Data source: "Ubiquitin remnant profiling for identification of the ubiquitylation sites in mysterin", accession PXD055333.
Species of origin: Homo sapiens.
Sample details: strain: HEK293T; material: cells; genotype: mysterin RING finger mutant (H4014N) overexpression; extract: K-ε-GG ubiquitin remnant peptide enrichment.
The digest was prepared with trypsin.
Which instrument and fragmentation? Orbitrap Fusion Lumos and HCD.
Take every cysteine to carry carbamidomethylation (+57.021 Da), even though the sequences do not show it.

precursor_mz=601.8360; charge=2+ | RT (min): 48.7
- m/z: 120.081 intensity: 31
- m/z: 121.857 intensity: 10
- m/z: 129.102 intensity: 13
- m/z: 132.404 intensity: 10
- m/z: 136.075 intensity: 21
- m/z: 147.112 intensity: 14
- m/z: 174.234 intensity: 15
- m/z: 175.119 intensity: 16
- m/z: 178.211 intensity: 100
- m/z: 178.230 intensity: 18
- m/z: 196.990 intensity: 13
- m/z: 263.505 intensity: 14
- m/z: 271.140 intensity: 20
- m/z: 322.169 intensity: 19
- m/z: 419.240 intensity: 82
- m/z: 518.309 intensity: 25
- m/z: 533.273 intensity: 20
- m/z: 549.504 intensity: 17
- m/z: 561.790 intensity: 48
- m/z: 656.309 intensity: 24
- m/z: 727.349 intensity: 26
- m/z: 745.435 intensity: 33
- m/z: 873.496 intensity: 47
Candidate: SK(gg)QNLVPFR
Estimated confidence: very high, 99%
PTMs: a diglycine remnant of ubiquitin on K2 | Formula: C53H87N17O15 | Calculated monoisotopic mass: 1201.6568 Da | Precursor mass error: +0.6 ppm | Intensity explained: 37% | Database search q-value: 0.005 | Source protein: Kinesin-like protein KIF20A (KIF20A, O95235) | Location: 452-460 | Species: Homo sapiens | Measured neutral mass: 1201.657 Da
Ion assignments: 120.08: imm F, 175.12: y1, 419.24: y3, 518.31: y4, 745.44: y6, 873.50: y7